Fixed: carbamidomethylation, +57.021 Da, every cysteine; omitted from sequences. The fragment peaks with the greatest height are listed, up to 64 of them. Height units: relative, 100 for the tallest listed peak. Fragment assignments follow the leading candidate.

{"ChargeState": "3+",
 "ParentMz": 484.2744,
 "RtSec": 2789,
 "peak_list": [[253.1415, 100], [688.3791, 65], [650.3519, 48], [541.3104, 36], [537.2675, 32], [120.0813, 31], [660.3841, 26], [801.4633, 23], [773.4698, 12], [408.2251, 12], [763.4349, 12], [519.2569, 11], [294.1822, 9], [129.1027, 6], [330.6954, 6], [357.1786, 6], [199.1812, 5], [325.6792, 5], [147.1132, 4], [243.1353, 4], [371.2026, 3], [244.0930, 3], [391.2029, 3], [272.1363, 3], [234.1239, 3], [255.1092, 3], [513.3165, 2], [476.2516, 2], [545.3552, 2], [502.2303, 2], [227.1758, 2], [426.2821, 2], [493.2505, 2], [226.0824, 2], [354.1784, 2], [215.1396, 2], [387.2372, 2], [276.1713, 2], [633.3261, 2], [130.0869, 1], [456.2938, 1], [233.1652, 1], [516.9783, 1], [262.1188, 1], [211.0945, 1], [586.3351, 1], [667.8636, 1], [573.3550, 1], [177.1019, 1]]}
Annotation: 147.1132 y1 +K; 294.1822 y2 +F; 408.2251 y3 +N; 537.2675 y4 +E; 650.3519 y5 +I; 325.6792 y5^2; 763.4349 y6 +L; 272.1363 b2 +DR; 371.2026 b3 +V; 541.3104 b5 +LG; 688.3791 b6 +F; 801.4633 b7 +L; 129.1027 y1-H2O; 130.0869 y1-NH3; 276.1713 y2-H2O; 391.2029 y3-NH3; 519.2569 y4-H2O; 633.3261 y5-NH3; 255.1092 b2-NH3; 354.1784 b3-NH3; 177.1019 b3-H2O^2; 513.3165 a5; 660.3841 a6; 773.4698 a7; 199.1812 LI-CO internal; 215.1396 IE-CO internal; 226.0824 EN-H2O internal; 227.1758 LI internal; 234.1239 NF-CO internal; 243.1353 IE internal; 244.0930 EN internal; 262.1188 NF internal; 357.1786 IEN internal; 426.2821 RVLG internal; 120.0813 immonium F
Top hit: DRVLGFLIENFK [0.99]
Modifications: none
Formula: C68H107N17O18
Precursor mass error: +2.3 ppm
Protein: Vam6/Vps39-like protein (VPS39, Q96JC1)
Position in protein: 586-597
Order taken from the database: D1-R2, L4-G5

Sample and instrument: Taxon: Homo sapiens. enzyme=trypsin. Which fragmentation method? HCD.